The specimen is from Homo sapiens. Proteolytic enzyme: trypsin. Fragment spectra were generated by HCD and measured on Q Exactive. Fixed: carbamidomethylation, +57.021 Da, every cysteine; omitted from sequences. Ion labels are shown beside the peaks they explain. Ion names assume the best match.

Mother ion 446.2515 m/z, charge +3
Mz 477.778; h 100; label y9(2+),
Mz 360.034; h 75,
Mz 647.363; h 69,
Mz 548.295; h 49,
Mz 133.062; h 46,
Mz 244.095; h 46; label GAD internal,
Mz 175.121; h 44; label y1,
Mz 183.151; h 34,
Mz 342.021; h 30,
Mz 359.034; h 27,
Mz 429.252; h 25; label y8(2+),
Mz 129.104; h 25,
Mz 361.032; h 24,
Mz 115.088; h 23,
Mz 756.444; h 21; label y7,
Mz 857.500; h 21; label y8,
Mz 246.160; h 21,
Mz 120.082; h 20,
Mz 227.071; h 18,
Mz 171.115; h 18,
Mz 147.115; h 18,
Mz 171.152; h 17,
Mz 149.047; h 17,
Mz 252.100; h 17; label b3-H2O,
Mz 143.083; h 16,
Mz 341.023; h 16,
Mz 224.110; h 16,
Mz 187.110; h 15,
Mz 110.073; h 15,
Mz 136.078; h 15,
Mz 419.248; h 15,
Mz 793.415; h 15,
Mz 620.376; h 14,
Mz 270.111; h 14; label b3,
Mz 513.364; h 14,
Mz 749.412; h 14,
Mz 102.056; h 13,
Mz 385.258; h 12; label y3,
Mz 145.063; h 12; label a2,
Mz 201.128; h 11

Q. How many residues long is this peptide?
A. Residue count: 13.

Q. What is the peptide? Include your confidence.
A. DGPLPTGADKPLR
Match confidence: very strong, 99%

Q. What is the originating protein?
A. Far upstream element-binding protein 3 (FUBP3, Q96I24), residues 201 to 213.

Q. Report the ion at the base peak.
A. Peak at m/z 477.778, assigned y9(2+): the last 9 residues (PTGADKPLR), charge 2+.

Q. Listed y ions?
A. y1, y3, y7, y8 and y9.